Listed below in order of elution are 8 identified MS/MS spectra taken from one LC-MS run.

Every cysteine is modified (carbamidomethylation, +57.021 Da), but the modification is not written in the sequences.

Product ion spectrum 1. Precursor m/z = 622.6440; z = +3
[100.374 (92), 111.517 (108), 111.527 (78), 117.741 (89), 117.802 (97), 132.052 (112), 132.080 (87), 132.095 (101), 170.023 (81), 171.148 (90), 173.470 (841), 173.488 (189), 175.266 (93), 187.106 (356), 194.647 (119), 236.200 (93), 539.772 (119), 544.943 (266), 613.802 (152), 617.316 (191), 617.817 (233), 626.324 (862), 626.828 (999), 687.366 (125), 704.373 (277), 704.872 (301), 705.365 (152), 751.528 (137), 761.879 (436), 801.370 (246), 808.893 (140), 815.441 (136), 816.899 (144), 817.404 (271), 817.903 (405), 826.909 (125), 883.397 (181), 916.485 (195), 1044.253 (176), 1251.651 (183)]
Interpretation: DVQDGVPTHTQEQAALR as its M+1 isotope
Match confidence: 90%
Peaks accounted for:
ion	m/z
y6+	687.366
y7+	815.441
y8+	916.485
y11+	1251.651
y11++	626.324
y13++	704.373
y14++	761.879
y11-H2O++	617.316
y11-NH3++	617.817
y15-H2O++	816.899
y15-NH3++	817.404
a2+	187.106
y11++ isotope	626.828
y13++ isotope	704.872
y15-NH3++ isotope	817.903

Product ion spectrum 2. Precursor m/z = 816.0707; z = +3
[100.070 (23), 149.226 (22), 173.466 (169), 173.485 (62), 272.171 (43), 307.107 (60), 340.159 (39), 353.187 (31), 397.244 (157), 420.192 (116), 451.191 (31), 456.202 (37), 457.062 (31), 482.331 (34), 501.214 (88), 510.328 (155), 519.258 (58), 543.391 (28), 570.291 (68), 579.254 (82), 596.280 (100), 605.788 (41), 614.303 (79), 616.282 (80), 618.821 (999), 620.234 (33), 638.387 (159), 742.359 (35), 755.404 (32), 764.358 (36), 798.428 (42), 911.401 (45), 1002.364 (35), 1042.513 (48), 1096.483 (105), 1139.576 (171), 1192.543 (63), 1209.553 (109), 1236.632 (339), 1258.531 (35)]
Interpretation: NGPAGAGAPAM(+15.99)ANIPPASEVNQAAPR as its M+1 isotope
Match confidence: 90%
Peaks accounted for:
ion	m/z
y2+	272.171
y7+	755.404
y10+	1042.513
y11+	1139.576
y11++	570.291
y12+	1236.632
y12++	618.821
b4+	340.159
b8+	596.280
b10+	764.358
b11+	911.401
b13+	1096.483
b14+	1209.553
b6-NH3+	451.191
b8-NH3+	579.254
b14-NH3+	1192.543
internal PAM(+15.99)AN	501.214

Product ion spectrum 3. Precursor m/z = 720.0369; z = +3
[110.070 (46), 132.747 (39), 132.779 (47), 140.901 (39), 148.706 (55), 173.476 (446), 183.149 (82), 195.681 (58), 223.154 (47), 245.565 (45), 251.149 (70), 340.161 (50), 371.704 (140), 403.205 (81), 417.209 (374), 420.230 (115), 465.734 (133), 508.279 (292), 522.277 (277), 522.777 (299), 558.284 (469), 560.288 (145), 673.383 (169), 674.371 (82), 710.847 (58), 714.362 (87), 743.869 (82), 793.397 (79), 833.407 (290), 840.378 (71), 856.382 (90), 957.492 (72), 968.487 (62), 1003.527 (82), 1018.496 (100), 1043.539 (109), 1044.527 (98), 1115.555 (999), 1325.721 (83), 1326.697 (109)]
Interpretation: HIATHLCPIPGDDEASLALK
Match confidence: 90%
Peaks accounted for:
ion	m/z
y10+	1018.496
y11+	1115.555
y11++	558.284
y13+	1325.721
b2+	251.149
b5+	560.288
b6+	673.383
b7+	833.407
b7++	417.209
b8++	465.734
b9+	1043.539
b9++	522.277
a2+	223.154
prec-NH3+++	714.362
imm(H)	110.070
b9++ isotope	522.777

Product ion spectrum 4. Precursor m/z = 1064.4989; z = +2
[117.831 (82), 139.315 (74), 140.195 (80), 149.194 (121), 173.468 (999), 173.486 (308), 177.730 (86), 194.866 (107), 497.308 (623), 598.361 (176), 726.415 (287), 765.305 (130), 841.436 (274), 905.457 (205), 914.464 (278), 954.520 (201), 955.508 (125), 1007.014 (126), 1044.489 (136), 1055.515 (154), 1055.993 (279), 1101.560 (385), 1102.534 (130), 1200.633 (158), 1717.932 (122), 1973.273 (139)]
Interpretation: YGSVENDYVM(+15.99)LN(+0.98)GATPGPVK
Match confidence: 90%
Peaks accounted for:
ion	m/z
y5+	497.308
y6+	598.361
y8+	726.415
y9+	841.436
y10+	954.520
y11+	1101.560
y12+	1200.633
b7+	765.305
prec-NH3++	1055.993

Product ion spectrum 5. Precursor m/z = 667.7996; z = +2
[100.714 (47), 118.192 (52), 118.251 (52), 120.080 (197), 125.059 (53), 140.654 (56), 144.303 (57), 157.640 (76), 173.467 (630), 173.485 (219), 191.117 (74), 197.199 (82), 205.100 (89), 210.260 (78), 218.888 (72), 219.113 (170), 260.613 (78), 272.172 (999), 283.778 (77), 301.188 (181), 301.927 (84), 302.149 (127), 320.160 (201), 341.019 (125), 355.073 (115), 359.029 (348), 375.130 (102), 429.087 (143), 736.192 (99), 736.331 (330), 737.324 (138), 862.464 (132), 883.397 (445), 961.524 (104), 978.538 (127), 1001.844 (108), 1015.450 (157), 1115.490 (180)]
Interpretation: FATMFFDSDPR as its M+1 isotope
Match confidence: 99%
Peaks accounted for:
ion	m/z
y2+	272.172
y6+	736.331
y7+	883.397
y9+	1115.490
b2+	219.113
b3+	320.160
b3-H2O+	302.149
a2+	191.117
imm(F)	120.080

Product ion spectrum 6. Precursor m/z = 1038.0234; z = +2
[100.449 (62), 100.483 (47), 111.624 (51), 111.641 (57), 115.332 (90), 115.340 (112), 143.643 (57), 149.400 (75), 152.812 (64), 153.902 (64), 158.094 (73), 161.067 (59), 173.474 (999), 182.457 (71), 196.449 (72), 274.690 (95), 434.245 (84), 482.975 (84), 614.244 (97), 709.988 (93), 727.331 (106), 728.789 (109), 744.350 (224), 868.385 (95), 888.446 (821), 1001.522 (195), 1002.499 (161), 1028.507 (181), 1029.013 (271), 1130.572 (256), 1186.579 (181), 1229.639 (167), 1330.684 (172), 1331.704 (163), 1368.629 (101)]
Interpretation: DKDGNTITVEIPLEDTWK as its M+1 isotope
Match confidence: 90%
Peaks accounted for:
ion	m/z
y3+	434.245
y7+	888.446
y8+	1001.522
y9+	1130.572
y10+	1229.639
y11+	1330.684
b7+	744.350
b11+	1186.579
b6-NH3+	614.244
b7-NH3+	727.331
prec-H2O++	1028.507
prec-NH3++	1029.013

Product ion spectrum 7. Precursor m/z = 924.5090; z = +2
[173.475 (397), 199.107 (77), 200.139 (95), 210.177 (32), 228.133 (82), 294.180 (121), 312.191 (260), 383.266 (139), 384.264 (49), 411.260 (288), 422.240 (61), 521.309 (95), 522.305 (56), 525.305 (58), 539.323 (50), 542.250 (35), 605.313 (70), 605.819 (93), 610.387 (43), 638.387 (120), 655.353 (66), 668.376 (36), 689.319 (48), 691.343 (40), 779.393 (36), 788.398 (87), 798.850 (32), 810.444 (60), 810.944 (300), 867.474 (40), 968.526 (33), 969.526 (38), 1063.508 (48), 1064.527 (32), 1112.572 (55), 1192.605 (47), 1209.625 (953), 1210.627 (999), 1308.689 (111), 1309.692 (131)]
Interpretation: NIPTIVPGSTAQFVFQK as its M+1 isotope
Match confidence: 98%
Peaks accounted for:
ion	m/z
y3+	422.240
y4+	521.309
y5+	668.376
y7+	867.474
y8+	968.526
y10+	1112.572
y11+	1209.625
y11++	605.313
y12+	1308.689
y15++	810.444
b2+	228.133
b5+	539.323
b6+	638.387
y11-NH3+	1192.605
b13-NH3+	1309.692
a2+	200.139
internal IPT-H2O	294.180
internal IPT	312.191
internal PTIV	411.260
y11++ isotope	605.819
y15++ isotope	810.944
y8+ isotope	969.526
y11+ isotope	1210.627

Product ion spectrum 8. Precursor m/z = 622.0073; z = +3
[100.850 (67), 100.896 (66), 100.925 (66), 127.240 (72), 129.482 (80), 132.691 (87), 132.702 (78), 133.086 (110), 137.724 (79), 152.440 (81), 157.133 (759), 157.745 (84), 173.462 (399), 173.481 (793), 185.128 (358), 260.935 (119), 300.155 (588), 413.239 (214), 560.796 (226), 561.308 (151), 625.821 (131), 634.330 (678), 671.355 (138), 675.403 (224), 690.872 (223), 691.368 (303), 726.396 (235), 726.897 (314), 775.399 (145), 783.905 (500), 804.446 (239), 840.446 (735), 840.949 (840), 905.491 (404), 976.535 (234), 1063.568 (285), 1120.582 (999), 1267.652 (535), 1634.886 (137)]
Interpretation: ALLDALFGSATEASELKK
Match confidence: 99%
Peaks accounted for:
ion	m/z
y6+	675.403
y7+	804.446
y8+	905.491
y9+	976.535
y10+	1063.568
y11+	1120.582
y11++	560.796
y12+	1267.652
y12++	634.330
y13++	690.872
y14++	726.396
y15++	783.905
y16++	840.446
b2+	185.128
b4+	413.239
y12-NH3++	625.821
a2+	157.133
internal LDA	300.155
y13++ isotope	691.368
y14++ isotope	726.897
y16++ isotope	840.949

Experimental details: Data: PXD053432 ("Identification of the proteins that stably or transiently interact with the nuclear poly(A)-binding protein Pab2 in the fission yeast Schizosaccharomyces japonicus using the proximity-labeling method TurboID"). The material is from Schizosaccharomyces japonicus. Sample details: material: vegetative cells; genotype: Pab2-TurboID fusion; treatment: bait: Pab2-TurboID proximity labeling; extract: streptavidin enrichment of biotinylated proteins. Enzyme used for proteolysis: trypsin. Spectra were acquired by HCD fragmentation; the instrument was Orbitrap Fusion.